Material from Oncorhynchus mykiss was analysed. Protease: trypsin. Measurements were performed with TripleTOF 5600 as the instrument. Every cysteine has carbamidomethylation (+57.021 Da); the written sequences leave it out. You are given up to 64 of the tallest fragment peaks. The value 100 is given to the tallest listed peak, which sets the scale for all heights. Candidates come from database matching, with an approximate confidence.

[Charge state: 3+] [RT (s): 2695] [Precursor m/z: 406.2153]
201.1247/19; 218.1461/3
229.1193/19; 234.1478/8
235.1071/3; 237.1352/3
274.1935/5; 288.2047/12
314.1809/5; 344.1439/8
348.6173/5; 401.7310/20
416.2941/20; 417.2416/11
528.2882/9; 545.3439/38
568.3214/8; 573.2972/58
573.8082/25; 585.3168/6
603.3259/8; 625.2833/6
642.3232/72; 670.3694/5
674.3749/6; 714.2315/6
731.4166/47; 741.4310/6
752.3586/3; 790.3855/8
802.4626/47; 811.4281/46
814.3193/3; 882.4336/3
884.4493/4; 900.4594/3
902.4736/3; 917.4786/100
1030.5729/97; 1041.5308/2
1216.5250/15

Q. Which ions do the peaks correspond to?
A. 917.4786 y7+, 1030.5729 y8+, 573.2972 y9++, 731.4166 y5+, 802.4626 y6+, 545.3439 y4+, 401.7310 y6++, 416.2941 y3+, 229.1193 internal DI, 201.1247 internal DI-CO, 344.1439 internal DID, 900.4594 y7-NH3+

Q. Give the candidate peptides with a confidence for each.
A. ADIDAWELRK
ID confidence: 99%

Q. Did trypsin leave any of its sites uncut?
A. Missed cleavages: 1; C-terminal to R9.

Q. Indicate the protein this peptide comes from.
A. Cytochrome c oxidase subunit 5A, mitochondrial (A0A8K9XHT6), residues 105 to 114; it is shared, with other genes numbering 1.